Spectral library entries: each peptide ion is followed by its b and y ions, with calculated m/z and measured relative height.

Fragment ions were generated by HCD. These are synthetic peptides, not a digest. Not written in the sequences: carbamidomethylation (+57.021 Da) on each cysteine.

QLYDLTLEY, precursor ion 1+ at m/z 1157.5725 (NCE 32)
182.081 4 y1
242.150 100 b2
311.124 8 y2
405.213 52 b3
424.208 4 y3
520.240 91 b4
525.255 3 y4
633.324 23 b5
638.340 1 y5
734.372 21 b6
847.456 5 b7
976.499 4 b8

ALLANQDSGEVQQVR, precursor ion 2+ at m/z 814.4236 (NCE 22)
175.119 38 y1
185.128 16 b2
274.187 22 y2
298.213 43 b3
369.250 34 b4
402.246 34 y3
483.293 20 b5
530.305 57 y4
573.281 2 y10^2
611.351 24 b6
629.373 39 y5
630.302 20 y11^2
665.821 57 y12^2
722.363 100 y13^2
726.378 21 b7
758.416 10 y6
778.905 4 y14^2
813.410 12 b8
815.437 47 y7
870.432 4 b9
902.469 47 y8
999.474 19 b10
1017.496 73 y9
1098.543 25 b11
1145.555 35 y10
1226.601 13 b12
1259.597 54 y11
1330.635 24 y12
1354.660 7 b13
1443.719 3 y13
1453.728 14 b14

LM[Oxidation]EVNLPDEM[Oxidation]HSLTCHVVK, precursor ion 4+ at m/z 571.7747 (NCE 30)
147.113 48 y1
173.128 7 y3^2
246.181 29 y2
261.127 52 b2
345.250 10 y3
390.169 43 b3
482.309 10 y4
489.238 44 b4
523.578 38 y13^3
540.785 17 y9^2
603.281 72 b5
614.302 10 y10^2
642.339 9 y5
678.824 7 y11^2
716.365 17 b6
736.337 31 y12^2
743.387 26 y6
784.863 100 y13^2
856.471 16 y7
943.503 22 y8
1080.562 13 y9

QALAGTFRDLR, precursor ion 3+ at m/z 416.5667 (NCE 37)
175.119 26 y1
200.103 2 b2
288.203 100 y2
313.187 1 b3
353.703 1 y5^2
403.230 7 y3
404.227 2 y6^2
423.235 2 b8^2
432.738 12 y7^2
468.257 20 y8^2
524.799 8 y9^2
542.293 5 b6
560.317 3 y10^2

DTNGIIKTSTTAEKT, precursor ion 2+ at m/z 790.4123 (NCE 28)
217.082 14 b2
248.160 90 y2
331.125 4 b3
377.203 23 y3
388.146 100 b4
448.240 18 y4
501.230 67 b5
540.301 3 y10^2
549.288 14 y5
596.843 4 y11^2
614.314 29 b6
625.354 17 y12^2
650.336 7 y6
666.836 5 b13^2
682.375 32 y13^2
730.883 17 b14^2
732.899 56 y14^2
737.368 22 y7
838.415 43 y8
843.457 17 b8
930.489 8 b9
966.510 59 y9
1031.537 7 b10
1079.594 84 y10
1132.584 9 b11
1192.678 8 y11
1203.622 19 b12
1249.700 7 y12
1332.664 56 b13
1363.743 5 y13

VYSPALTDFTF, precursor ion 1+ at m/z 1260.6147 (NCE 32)
166.086 11 y1
263.139 85 b2
267.134 58 y2
350.171 100 b3
414.202 17 y3
518.261 96 b5
630.277 12 y5
631.345 59 b6
743.361 11 y6
847.420 14 b8
911.451 66 y8
994.488 7 b9
998.483 8 y9

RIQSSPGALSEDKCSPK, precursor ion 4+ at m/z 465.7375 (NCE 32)
147.113 9 y1
199.629 9 b3^2
243.145 3 b4^2
244.166 25 y2
270.192 41 b2
286.661 1 b5^2
310.165 4 y5^2
331.198 10 y3
367.679 10 y6^2
398.251 43 b3
430.212 57 y12^3
475.716 20 y8^2
485.283 49 b4
491.228 14 y4
532.258 17 y9^2
567.777 14 y10^2
572.315 52 b5
596.287 64 y11^2
619.323 16 y5
644.814 100 y12^2
688.330 4 y13^2
726.389 2 b7
734.350 15 y6
863.393 15 y7
950.425 43 y8
1063.509 13 y9
1134.546 3 y10
1191.567 9 y11

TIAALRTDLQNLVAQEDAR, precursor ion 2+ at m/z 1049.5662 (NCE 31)
175.119 30 y1
246.156 100 y2
286.176 9 b3
361.183 9 y3
618.284 6 y5
626.398 6 b6
689.321 16 y6
842.473 42 b8
1256.659 37 y11
1371.686 9 y12
1409.811 17 b13
1472.734 13 y13
1480.848 7 b14
1737.949 10 b16
1852.976 70 b17

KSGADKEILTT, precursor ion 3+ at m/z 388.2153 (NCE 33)
120.066 100 y1
216.134 5 b2
221.113 16 y2
273.156 1 b3
294.161 1 b6^2
344.193 5 b4
358.682 9 b7^2
415.224 22 b8^2
447.281 1 y4
459.220 20 b5
471.766 2 b9^2
517.772 1 y10^2
522.290 2 b10^2
587.315 10 b6
716.357 9 b7
829.441 10 b8